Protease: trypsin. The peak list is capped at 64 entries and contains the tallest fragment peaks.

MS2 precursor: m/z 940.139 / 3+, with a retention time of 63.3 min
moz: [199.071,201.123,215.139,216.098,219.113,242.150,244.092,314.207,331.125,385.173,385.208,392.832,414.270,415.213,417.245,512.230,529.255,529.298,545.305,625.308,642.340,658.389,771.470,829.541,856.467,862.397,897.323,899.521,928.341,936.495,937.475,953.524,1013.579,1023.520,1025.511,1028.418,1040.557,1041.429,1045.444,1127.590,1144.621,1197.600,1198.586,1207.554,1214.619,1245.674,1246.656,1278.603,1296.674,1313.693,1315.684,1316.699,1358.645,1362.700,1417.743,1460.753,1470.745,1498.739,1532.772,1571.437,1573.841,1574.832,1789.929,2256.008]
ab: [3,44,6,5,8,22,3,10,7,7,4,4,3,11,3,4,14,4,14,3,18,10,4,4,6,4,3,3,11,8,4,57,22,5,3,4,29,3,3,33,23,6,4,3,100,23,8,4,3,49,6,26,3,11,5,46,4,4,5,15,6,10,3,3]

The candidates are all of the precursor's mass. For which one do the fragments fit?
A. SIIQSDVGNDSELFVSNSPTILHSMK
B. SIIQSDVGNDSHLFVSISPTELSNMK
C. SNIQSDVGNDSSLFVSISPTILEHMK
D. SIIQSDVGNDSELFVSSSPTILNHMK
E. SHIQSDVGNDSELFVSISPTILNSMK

Which one? D, SIIQSDVGNDSELFVSSSPTILNHMK. Number of matched b and y ions: 10 for A, 4 for B, 1 for C, 16 for D and 0 for E.

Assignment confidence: 0.99
Explained peaks:
b2	201.123
TI internal	215.139
QS internal	216.098
IQ internal	242.150
b3	314.207
QSD internal	331.125
y3	415.213
y4-17	512.230
y4	529.255
b5	529.298
y5-17	625.308
y5	642.340
y7	856.467
y8-17	936.495
y8	953.524
y9-17	1023.520
y9	1040.557
y10	1127.590
y11-17	1197.600
y11	1214.619
y12	1313.693
b13	1358.645
y13	1460.753
y14	1573.841
y14 13C	1574.832
y16	1789.929